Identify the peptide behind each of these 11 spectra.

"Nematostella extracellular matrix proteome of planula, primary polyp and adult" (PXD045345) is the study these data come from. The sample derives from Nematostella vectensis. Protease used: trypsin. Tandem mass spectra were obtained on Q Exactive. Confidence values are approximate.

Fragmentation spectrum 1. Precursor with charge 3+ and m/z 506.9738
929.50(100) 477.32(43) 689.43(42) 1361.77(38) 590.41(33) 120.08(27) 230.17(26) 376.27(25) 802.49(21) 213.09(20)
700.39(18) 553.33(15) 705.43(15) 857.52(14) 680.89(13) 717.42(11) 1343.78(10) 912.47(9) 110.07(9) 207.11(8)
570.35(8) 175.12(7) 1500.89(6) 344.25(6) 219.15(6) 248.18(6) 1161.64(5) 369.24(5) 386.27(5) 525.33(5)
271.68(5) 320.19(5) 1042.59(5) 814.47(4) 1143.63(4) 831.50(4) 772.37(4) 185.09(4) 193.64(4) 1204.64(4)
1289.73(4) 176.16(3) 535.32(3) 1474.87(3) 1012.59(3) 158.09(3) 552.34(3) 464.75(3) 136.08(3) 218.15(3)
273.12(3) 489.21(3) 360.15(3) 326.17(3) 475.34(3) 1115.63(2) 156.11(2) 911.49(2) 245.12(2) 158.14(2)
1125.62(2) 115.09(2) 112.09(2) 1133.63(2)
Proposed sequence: (tmt)-RPSFPDITK(tmt)
Probability correct: 99%
Also possible: none found
Mass error: +1.6 ppm
Share of listed intensity explained: 69%
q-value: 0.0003
Protein match: Lipid droplet-regulating VLDL assembly factor AUP1 (NEMVEDRAFT_v1g247626, A7SVC7)
Marked peaks: {"b6": 929.50, "y2": 477.32, "a4": 689.43, "y3": 590.41, "immonium F": 120.08, "tag ion": 230.17, "y1": 376.27, "y5": 802.49, "int. PD": 213.09, "b4-NH3": 700.39, "b3-NH3": 553.33, "y4": 705.43, "b4": 717.42, "b6-NH3": 912.47, "b3": 570.35, "b1": 386.27, "b7": 1042.59, "b5": 814.47, "b8": 1143.63, "int. PS": 185.09, "b1^2": 193.64, "b3-H2O": 552.34, "int. FPD": 360.15, "int. PDI": 326.17, "y8-H2O": 1115.63, "b6-H2O": 911.49, "b8-H2O": 1125.62, "immonium R-NH3": 112.09, "y8": 1133.63}

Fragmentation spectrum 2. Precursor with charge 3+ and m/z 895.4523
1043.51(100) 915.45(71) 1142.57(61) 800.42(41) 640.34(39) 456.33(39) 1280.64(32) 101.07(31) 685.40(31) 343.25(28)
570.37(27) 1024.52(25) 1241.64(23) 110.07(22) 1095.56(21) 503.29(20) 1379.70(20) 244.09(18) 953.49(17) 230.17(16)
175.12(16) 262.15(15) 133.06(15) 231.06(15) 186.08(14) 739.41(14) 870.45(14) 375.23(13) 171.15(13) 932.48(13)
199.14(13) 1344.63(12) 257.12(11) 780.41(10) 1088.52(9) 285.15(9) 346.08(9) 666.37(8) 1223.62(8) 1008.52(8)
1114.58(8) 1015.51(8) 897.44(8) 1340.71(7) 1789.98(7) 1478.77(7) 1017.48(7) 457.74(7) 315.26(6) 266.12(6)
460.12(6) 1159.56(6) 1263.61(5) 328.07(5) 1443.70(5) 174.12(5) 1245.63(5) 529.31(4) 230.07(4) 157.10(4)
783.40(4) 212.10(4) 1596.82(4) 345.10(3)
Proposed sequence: (tmt)-LLNDDDQVVVGQAAM(ox)MVHQLSR
Probability correct: 95%
Also possible: none found
Mass error: -10.2 ppm
Share of listed intensity explained: 91%
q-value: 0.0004
Protein match: Armadillo segment polarity protein (NEMVEDRAFT_v1g121854, A7SKL8)
Marked peaks: {"b7": 1043.51, "b6": 915.45, "b8": 1142.57, "b5": 800.42, "y5": 640.34, "b2": 456.33, "y12-CH4SO": 1280.64, "immonium Q": 101.07, "b4": 685.40, "b1": 343.25, "b3": 570.37, "y9-CH4SO": 1024.52, "b9": 1241.64, "immonium H": 110.07, "y10-CH4SO": 1095.56, "y4": 503.29, "y13-CH4SO": 1379.70, "int. DQ": 244.09, "y8-CH4SO": 953.49, "tag ion": 230.17, "y1": 175.12, "y2": 262.15, "int. DD": 231.06, "int. GQ": 186.08, "y6": 739.41, "y7": 870.45, "y3": 375.23, "int. VV-CO": 171.15, "int. VV": 199.14, "y12": 1344.63, "int. GQA": 257.12, "y9": 1088.52, "int. VGQ": 285.15, "int. DDD": 346.08, "y11-CH4SO": 1223.62, "a8": 1114.58, "a7": 1015.51, "b6-H2O": 897.44, "b10": 1340.71, "y14-CH4SO": 1478.77, "y8": 1017.48, "a1": 315.26, "int. HQ": 266.12, "int. NDDD": 460.12, "y10": 1159.56, "y13": 1443.70, "int. ND": 230.07, "int. VG": 157.10, "b5-NH3": 783.40, "b13": 1596.82, "int. NDD": 345.10}

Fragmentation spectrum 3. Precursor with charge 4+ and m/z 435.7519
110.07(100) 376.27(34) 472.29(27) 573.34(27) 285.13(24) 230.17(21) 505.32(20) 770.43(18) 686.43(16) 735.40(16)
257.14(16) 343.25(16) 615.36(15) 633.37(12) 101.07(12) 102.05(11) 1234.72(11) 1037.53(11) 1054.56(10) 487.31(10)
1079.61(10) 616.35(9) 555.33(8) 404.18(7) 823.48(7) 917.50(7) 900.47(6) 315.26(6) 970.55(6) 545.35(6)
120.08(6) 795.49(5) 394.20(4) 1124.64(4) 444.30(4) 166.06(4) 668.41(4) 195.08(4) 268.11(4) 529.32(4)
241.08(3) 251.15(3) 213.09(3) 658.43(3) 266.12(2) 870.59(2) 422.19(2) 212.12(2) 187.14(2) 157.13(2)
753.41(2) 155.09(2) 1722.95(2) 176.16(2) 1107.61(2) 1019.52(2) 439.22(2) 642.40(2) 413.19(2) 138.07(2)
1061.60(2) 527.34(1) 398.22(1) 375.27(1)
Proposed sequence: (tmt)-IETLHFHQEK(tmt)
Probability correct: 99%
Also possible: none found
Mass error: +0.7 ppm
Share of listed intensity explained: 85%
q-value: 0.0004
Protein match: Cleavage and polyadenylation specificity factor subunit 3 (NEMVEDRAFT_v1g243769, A7S9J6)
Marked peaks: {"immonium H": 110.07, "y1": 376.27, "b2": 472.29, "b3": 573.34, "int. HF": 285.13, "tag ion": 230.17, "y2": 505.32, "y4": 770.43, "b4": 686.43, "int. HF-CO": 257.14, "b1": 343.25, "y3-H2O": 615.36, "y3": 633.37, "immonium Q": 101.07, "immonium E": 102.05, "y6-NH3": 1037.53, "y6": 1054.56, "y2-H2O": 487.31, "a7": 1079.61, "y3-NH3": 616.35, "b3-H2O": 555.33, "b5": 823.48, "y5": 917.50, "y5-NH3": 900.47, "a1": 315.26, "b6": 970.55, "a3": 545.35, "immonium F": 120.08, "a5": 795.49, "a2": 444.30, "b4-H2O": 668.41, "int. LH": 251.15, "a4": 658.43, "int. HQ": 266.12, "int. HFH": 422.19, "y4-NH3": 753.41, "b7": 1107.61, "int. FHQ": 413.19, "int. LHF": 398.22}

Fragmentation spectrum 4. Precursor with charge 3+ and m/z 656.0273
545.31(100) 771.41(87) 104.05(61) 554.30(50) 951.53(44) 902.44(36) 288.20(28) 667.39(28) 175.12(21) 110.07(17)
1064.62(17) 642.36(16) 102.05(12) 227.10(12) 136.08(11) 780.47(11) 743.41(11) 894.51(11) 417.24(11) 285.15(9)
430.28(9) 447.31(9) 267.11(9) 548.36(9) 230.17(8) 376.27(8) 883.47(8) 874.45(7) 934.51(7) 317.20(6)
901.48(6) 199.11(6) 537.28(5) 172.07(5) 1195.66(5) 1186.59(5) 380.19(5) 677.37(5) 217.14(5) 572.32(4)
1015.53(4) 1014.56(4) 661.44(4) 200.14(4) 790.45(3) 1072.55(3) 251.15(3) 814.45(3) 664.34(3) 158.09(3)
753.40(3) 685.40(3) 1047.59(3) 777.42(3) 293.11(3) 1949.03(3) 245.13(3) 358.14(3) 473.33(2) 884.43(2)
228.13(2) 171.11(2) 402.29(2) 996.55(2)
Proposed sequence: (tmt)-SLDPEMLGNLIHEIR
Probability correct: 99%
Also possible: none found
Mass error: +2.3 ppm
Share of listed intensity explained: 88%
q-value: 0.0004
Marked peaks: {"b3": 545.31, "b5": 771.41, "immonium M": 104.05, "y4": 554.30, "y8": 951.53, "b6": 902.44, "y2": 288.20, "y5": 667.39, "y1": 175.12, "immonium H": 110.07, "y9": 1064.62, "b4": 642.36, "immonium E": 102.05, "int. PE": 227.10, "y6": 780.47, "a5": 743.41, "y7": 894.51, "y3": 417.24, "int. LGN": 285.15, "b2": 430.28, "int. HE": 267.11, "tag ion": 230.17, "a6": 874.45, "y8-NH3": 934.51, "b1": 317.20, "int. PE-CO": 199.11, "y4-NH3": 537.28, "int. GN": 172.07, "y10": 1195.66, "b9": 1186.59, "int. IHE": 380.19, "int. ML-CO": 217.14, "b7": 1015.53, "int. NL-CO": 200.14, "b8": 1072.55, "int. IH": 251.15, "y1-NH3": 158.09, "b5-H2O": 753.40, "y9-NH3": 1047.59, "int. ML": 245.13, "int. PEM": 358.14, "b6-H2O": 884.43, "int. NL": 228.13, "int. LG": 171.11, "a2": 402.29}

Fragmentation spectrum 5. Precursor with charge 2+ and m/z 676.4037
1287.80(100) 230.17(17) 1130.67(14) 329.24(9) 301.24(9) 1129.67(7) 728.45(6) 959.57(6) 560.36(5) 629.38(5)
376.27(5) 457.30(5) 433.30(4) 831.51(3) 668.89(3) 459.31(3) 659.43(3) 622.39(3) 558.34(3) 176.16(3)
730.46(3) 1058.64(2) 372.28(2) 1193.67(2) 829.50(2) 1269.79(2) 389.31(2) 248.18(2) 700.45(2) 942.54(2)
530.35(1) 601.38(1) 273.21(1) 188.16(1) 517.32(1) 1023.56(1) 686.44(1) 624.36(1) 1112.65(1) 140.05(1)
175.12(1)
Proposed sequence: (tmt)-VQTAVTM(ox)K(tmt)
Probability correct: 99%
Also possible: none found
Mass error: -1.3 ppm
Share of listed intensity explained: 37%
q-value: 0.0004
Protein match: Charged multivesicular body protein 1b (NEMVEDRAFT_v1g226856, A7S5F7)
Marked peaks: {"tag ion": 230.17, "b1": 329.24, "a1": 301.24, "b5": 728.45, "y7-CH4SO": 959.57, "y3-CH4SO": 560.36, "b4": 629.38, "y1": 376.27, "b2": 457.30, "y6-CH4SO": 831.51, "y2-CH4SO": 459.31, "y4-CH4SO": 659.43, "b3": 558.34, "y5-CH4SO": 730.46, "b6": 829.50, "a5": 700.45, "a3": 530.35, "a4": 601.38, "y7": 1023.56, "y3": 624.36}

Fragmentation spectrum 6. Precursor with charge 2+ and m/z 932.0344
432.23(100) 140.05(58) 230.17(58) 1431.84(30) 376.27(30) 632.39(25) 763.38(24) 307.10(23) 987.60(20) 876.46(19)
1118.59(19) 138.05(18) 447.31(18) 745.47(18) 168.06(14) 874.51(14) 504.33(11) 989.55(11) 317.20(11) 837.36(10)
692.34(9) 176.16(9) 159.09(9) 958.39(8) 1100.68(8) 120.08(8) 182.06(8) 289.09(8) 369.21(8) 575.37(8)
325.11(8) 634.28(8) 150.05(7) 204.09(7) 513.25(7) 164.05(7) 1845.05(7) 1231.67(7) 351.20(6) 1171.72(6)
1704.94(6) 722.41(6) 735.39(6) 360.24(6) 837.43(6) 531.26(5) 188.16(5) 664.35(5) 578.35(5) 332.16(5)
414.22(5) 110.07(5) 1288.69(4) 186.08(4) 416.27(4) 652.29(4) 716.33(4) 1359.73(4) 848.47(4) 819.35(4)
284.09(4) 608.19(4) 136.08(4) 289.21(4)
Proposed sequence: (tmt)-SDPYAILEIGAQK(tmt)
Probability correct: 99%
Also possible: none found
Mass error: -0.7 ppm
Share of listed intensity explained: 59%
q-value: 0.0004
Protein match: Uncharacterized protein (NEMVEDRAFT_v1g239955, A7RQE8)
Marked peaks: {"b2": 432.23, "tag ion": 230.17, "y11": 1431.84, "y1": 376.27, "y4": 632.39, "b5": 763.38, "y7": 987.60, "b6": 876.46, "b8": 1118.59, "y5": 745.47, "y6": 874.51, "y2": 504.33, "b7": 989.55, "b1": 317.20, "b4": 692.34, "y8": 1100.68, "y3": 575.37, "b9": 1231.67, "y9": 1171.72, "a5": 735.39, "a4": 664.35, "int. PYA": 332.16, "b2-H2O": 414.22, "b10": 1288.69, "b11": 1359.73, "a6": 848.47, "immonium Y": 136.08, "a1": 289.21}

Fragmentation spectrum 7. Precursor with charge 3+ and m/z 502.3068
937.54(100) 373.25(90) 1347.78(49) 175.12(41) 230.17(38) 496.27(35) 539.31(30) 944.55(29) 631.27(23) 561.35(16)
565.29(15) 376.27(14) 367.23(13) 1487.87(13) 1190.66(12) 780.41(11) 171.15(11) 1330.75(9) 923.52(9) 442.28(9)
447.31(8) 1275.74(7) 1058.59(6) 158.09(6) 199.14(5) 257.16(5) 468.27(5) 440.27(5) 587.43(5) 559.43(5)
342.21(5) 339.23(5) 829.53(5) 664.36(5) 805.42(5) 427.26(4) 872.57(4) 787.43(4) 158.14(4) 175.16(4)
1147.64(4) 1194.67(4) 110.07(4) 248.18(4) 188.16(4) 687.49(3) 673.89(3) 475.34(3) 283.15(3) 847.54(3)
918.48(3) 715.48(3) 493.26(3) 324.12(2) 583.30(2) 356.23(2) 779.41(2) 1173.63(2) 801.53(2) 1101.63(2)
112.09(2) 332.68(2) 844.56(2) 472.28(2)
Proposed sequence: (tmt)-K(tmt)QNDNAK(tmt)
Probability correct: 90%
Also possible: none found
Mass error: +0.5 ppm
Share of listed intensity explained: 19%
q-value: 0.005
Protein match: Metalloendopeptidase (NEMVEDRAFT_v1g196089, A7REP8)
Marked peaks: {"tag ion": 230.17, "b4": 944.55, "y3": 561.35, "y1": 376.27, "y2": 447.31, "b5": 1058.59, "b1": 587.43, "a1": 559.43, "b3": 829.53, "a2": 687.49, "y6": 918.48, "b2": 715.48, "a3": 801.53}

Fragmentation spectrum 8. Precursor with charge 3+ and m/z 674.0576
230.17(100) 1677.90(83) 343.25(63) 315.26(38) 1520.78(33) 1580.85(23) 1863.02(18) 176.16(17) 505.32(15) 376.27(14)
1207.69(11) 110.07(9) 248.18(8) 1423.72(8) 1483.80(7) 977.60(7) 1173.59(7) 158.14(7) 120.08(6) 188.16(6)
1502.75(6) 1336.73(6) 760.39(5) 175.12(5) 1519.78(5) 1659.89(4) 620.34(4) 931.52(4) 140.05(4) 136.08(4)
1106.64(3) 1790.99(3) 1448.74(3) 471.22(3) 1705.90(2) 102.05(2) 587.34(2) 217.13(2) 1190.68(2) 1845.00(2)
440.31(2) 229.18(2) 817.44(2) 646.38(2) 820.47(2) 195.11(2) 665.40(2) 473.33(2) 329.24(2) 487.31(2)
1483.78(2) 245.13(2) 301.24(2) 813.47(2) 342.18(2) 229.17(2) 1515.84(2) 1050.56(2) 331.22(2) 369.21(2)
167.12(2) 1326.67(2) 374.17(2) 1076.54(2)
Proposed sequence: (tmt)-LPPFETEK(tmt)DEK(tmt)
Probability correct: 99%
Also possible: none found
Mass error: +0.6 ppm
Share of listed intensity explained: 69%
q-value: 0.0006
Protein match: Bifunctional lysine-specific demethylase and histidyl-hydroxylase (NEMVEDRAFT_v1g216486, A7SRW4)
Marked peaks: {"tag ion": 230.17, "y10": 1677.90, "b1": 343.25, "a1": 315.26, "y9": 1580.85, "y2": 505.32, "y1": 376.27, "y6": 1207.69, "y8": 1483.80, "y4": 977.60, "immonium F": 120.08, "y7": 1336.73, "y10-H2O": 1659.89, "y3": 620.34, "y5": 1106.64, "int. PPFE": 471.22, "immonium E": 102.05, "int. PF-CO": 217.13, "b2": 440.31, "int. PP": 195.11, "y2-H2O": 487.31, "int. PF": 245.13, "b5": 813.47, "int. PPF": 342.18, "b9": 1515.84, "int. PP-CO": 167.12, "int. PFE": 374.17}

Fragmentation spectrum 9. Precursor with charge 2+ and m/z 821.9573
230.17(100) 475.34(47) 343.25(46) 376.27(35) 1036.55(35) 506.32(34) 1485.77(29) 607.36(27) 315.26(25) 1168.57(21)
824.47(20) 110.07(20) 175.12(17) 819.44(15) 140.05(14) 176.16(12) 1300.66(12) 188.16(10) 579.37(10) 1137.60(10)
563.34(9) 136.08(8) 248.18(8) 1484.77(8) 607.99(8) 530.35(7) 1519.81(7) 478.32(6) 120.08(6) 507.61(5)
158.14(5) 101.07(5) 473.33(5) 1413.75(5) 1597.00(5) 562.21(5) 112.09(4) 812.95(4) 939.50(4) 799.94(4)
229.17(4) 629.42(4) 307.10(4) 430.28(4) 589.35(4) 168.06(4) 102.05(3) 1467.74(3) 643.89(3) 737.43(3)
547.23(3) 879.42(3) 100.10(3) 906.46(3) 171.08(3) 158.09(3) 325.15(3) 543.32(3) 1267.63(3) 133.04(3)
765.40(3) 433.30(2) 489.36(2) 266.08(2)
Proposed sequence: (tmt)-LYTPDSFDVK(tmt)
Probability correct: 99%
Also possible: none found
Mass error: -1.2 ppm
Share of listed intensity explained: 66%
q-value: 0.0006
Protein match: Voltage-dependent L-type calcium channel subunit alpha (NEMVEDRAFT_v1g88037, A7RNU9)
Marked peaks: {"tag ion": 230.17, "y2": 475.34, "b1": 343.25, "y1": 376.27, "y7": 1036.55, "b2": 506.32, "b3": 607.36, "a1": 315.26, "b8": 1168.57, "y5": 824.47, "b5": 819.44, "y9": 1300.66, "a3": 579.37, "y8": 1137.60, "immonium Y": 136.08, "a2": 478.32, "immonium F": 120.08, "int. PDSFD": 562.21, "prec-H2O^2": 812.95, "y6": 939.50, "b3-H2O": 589.35, "y4": 737.43, "b9": 1267.63}

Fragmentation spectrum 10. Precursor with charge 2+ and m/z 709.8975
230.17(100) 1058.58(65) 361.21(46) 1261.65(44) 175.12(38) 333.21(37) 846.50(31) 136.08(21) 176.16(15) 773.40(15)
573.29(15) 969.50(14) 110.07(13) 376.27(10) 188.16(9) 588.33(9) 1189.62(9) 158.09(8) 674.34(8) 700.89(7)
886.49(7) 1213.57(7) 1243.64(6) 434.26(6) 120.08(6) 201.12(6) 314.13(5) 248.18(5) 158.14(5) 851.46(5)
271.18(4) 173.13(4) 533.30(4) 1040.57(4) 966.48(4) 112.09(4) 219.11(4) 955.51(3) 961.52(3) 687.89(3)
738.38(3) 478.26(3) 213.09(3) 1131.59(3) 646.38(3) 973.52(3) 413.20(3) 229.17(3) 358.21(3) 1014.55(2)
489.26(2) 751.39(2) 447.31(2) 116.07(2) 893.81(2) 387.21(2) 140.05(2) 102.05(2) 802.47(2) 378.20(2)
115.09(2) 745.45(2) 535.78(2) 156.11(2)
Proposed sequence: (tmt)-MPDTVLSASLR
Probability correct: 99%
Also possible: none found
Mass error: +0.2 ppm
Share of listed intensity explained: 65%
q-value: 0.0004
Protein match: Uncharacterized protein (NEMVEDRAFT_v1g240580, A7RTJ6)
Marked peaks: {"tag ion": 230.17, "y10": 1058.58, "b1": 361.21, "y1": 175.12, "a1": 333.21, "y8": 846.50, "b5": 773.40, "b3": 573.29, "y1-NH3": 158.09, "b4": 674.34, "prec-H2O^2": 700.89, "b6": 886.49, "int. TV": 201.12, "int. PDT": 314.13, "y2-NH3": 271.18, "int. TV-CO": 173.13, "y5": 533.30, "y10-H2O": 1040.57, "immonium R-NH3": 112.09, "b7-H2O": 955.51, "y9": 961.52, "int. PD": 213.09, "b9": 1131.59, "y6": 646.38, "b7": 973.52, "int. PDTV": 413.20, "y3-NH3": 358.21, "y7": 745.45}

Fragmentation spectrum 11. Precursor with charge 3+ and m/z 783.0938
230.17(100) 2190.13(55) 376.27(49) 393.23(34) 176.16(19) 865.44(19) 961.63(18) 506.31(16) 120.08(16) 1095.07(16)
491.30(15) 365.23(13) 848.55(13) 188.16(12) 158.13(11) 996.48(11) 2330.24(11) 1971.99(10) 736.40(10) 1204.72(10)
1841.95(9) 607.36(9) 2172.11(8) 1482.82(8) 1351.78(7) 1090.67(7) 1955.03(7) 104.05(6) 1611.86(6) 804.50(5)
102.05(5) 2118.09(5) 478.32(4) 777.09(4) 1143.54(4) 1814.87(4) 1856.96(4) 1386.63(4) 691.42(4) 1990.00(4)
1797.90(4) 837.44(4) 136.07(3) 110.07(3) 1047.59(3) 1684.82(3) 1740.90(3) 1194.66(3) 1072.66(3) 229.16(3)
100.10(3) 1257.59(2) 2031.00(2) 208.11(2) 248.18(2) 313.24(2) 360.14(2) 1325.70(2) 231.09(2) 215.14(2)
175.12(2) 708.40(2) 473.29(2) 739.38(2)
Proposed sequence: (tmt)-YLTEEMFNELK(tmt)DK(tmt)
Probability correct: 99%
Also possible: none found
Mass error: -6.6 ppm
Share of listed intensity explained: 70%
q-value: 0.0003
Marked peaks: {"tag ion": 230.17, "y1": 376.27, "b1": 393.23, "b5": 865.44, "y4": 961.63, "b2": 506.31, "immonium F": 120.08, "y2": 491.30, "a1": 365.23, "y3": 848.55, "b6": 996.48, "b12": 1971.99, "b4": 736.40, "y6": 1204.72, "y11": 1841.95, "b3": 607.36, "y8": 1482.82, "y7": 1351.78, "y5": 1090.67, "y12": 1955.03, "immonium M": 104.05, "y9": 1611.86, "immonium E": 102.05, "a2": 478.32, "prec-H2O^3": 777.09, "b7": 1143.54, "b11": 1856.96, "b9": 1386.63, "a5": 837.44, "immonium Y": 136.07, "y10": 1740.90, "y5-H2O": 1072.66, "b8": 1257.59, "int. TEE": 360.14, "int. TE": 231.09, "int. LT": 215.14, "a4": 708.40, "y2-H2O": 473.29}